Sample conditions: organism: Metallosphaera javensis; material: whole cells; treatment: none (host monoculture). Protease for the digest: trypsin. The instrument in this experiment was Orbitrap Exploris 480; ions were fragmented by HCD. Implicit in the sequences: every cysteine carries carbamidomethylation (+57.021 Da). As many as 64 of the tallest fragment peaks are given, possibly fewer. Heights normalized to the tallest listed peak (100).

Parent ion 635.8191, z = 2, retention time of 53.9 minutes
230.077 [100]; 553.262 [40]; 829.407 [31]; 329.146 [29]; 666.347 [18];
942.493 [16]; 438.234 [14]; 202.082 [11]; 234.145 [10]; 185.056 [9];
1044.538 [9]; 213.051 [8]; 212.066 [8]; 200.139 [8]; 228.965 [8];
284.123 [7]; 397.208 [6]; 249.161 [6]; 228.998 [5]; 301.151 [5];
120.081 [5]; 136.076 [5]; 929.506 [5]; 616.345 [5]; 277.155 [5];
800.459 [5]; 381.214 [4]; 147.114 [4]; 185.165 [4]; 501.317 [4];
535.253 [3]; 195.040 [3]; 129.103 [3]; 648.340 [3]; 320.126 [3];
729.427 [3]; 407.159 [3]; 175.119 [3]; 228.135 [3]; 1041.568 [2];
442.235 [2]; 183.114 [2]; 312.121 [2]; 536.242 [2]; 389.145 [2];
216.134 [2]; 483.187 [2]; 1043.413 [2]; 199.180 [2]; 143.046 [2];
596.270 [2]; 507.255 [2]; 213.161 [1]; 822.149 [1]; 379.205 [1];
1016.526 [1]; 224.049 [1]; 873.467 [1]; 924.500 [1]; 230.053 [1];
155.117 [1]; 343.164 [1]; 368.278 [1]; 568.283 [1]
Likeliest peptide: DNVIYIN[+0.9840]GFSK [0.99]
Modifications: deamidation on N7; Chemical formula: C58H87N13O19; Mass error: -0.4 ppm; Explained intensity: 76%; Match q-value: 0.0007
Peak labels: 120.081: imm F, 129.103: y1-H2O, 136.076: imm Y, 147.114: y1, 185.165: internal VI-CO, 202.082: a2, 212.066: b2-H2O, 213.051: b2-NH3, 213.161: internal VI, 216.134: y2-H2O, 230.077: b2, 234.145: y2, 249.161: internal IY-CO, 277.155: internal IY, 301.151: a3, 312.121: b3-NH3, 320.126: internal N[+0.9840]GF, 329.146: b3, 381.214: y3, 407.159: internal N[+0.9840]GFS, 438.234: y4, 442.235: b4, 535.253: y5-H2O, 536.242: y5-NH3, 553.262: y5, 648.340: y6-H2O, 666.347: y6, 829.407: y7, 942.493: y8, 1041.568: y9